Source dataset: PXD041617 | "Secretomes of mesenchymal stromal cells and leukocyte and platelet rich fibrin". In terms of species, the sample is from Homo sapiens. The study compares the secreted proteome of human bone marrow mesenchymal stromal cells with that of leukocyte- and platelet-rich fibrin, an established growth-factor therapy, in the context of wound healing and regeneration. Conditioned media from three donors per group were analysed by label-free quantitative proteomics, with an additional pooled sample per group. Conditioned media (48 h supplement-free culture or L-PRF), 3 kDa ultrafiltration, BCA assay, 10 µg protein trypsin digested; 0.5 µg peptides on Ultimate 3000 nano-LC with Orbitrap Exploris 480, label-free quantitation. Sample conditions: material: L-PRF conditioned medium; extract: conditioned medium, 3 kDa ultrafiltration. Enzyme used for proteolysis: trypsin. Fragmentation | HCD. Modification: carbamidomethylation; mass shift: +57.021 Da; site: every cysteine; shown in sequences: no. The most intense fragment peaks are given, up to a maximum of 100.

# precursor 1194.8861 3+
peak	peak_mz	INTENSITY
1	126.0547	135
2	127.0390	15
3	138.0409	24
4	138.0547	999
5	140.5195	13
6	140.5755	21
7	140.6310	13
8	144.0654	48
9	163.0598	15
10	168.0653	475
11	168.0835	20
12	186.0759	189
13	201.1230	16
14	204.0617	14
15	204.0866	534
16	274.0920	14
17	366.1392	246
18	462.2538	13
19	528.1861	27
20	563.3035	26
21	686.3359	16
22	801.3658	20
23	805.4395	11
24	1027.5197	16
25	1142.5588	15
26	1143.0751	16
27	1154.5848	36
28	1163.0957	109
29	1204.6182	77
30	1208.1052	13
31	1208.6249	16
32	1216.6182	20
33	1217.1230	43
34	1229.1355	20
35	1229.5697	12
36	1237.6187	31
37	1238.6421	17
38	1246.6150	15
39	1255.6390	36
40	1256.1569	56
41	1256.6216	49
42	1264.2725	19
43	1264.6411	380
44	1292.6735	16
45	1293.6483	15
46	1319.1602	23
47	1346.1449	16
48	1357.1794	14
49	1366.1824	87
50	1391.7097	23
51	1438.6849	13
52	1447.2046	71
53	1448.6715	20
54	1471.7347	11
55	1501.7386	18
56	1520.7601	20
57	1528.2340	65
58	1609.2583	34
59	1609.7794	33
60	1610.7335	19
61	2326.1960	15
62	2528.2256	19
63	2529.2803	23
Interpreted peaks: 138.0547 oxonium HexNAc fragment | 144.0654 oxonium HexNAc fragment | 168.0653 oxonium HexNAc-2H2O | 186.0759 oxonium HexNAc-H2O | 201.1230 a2 | 204.0866 oxonium HexNAc | 366.1392 oxonium HexHexNAc | 462.2538 y4 | 528.1861 oxonium Hex2HexNAc | 563.3035 y5 | 686.3359 b6 | 801.3658 b7 | 805.4395 y7 | 1027.5197 b9 | 1163.0957 Y0^2 | 1264.6411 Y1^2 | 1292.6735 b11 | 1366.1824 Y2^2 | 1391.7097 b12 | 1447.2046 Y3^2 | 1520.7601 b13 | 1528.2340 Y4^2 | 1609.2583 Y5^2 | 2528.2256 Y1
Peptide candidates:
1) DLQSLEDILHQVEN(+1257.45)KTSEVK - high
Formula: C147H244N30O72
Calculated monoisotopic mass: 3581.6354 Da
Intensity explained: 78%
Backbone bonds with an ion: 8 of 19
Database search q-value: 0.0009
Organism: Homo sapiens
Measured neutral mass: 3581.636 Da
Residues whose order the peaks leave open: D1-E6, H10-Q11, N14-K15, S17-K20